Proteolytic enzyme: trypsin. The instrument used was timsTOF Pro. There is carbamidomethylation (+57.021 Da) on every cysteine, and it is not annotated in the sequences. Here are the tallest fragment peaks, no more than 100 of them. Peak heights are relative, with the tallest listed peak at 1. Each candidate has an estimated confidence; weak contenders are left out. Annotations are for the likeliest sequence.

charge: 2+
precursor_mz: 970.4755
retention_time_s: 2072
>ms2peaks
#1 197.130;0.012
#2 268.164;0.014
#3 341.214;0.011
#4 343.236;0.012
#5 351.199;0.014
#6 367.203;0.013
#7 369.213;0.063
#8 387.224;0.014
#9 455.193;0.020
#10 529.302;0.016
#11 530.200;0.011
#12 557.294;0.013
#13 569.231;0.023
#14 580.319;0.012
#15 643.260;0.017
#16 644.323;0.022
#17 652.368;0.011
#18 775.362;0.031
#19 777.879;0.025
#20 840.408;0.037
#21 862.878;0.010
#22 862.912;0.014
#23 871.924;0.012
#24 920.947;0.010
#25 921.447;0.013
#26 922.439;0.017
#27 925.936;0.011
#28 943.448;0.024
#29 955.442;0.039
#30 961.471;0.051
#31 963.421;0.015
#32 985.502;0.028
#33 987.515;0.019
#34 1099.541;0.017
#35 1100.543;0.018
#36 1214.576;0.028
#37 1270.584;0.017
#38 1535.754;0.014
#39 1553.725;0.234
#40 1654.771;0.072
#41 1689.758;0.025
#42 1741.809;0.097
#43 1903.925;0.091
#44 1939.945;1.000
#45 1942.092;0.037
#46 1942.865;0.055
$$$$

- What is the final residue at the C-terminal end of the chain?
  Lysine, symbol K.

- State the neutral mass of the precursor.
  1938.936 Da, where the mass equals 2 times (m/z − 1.00728).

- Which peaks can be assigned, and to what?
  343.236 -> y3 +PVK; 529.302 -> y5 +DA; 644.323 -> y6 +D; 775.362 -> y7 +M; 985.502 -> y9 +PL; 1099.541 -> y10 +N; 1214.576 -> y11 +D; 1553.725 -> y14 +PNQ; 1654.771 -> y15 +T; 1741.809 -> y16 +S; 920.947 -> y17++ +V; 387.224 -> b4; 955.442 -> b9; 862.878 -> y16-NH3++; 268.164 -> b3-H2O; 369.213 -> b4-H2O; 580.319 -> b6-H2O; 961.471 -> precursor-H2O++; 1939.945 -> precursor; 569.231 -> int. PNQDN; 921.447 -> y17++ isotope; 1100.543 -> y10 isotope

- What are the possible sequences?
  VVSTPNQDNPLMDDAPVK
Assignment confidence: 0.99

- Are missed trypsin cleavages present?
  None.

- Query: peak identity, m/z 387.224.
  m/z 387.224 is identified as b4, representing the first 4 residues (VVST), charge 1+.

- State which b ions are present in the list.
  b4 and b9.

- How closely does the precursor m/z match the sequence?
  Calculated m/z 970.4751 implies an error of +0.4 ppm.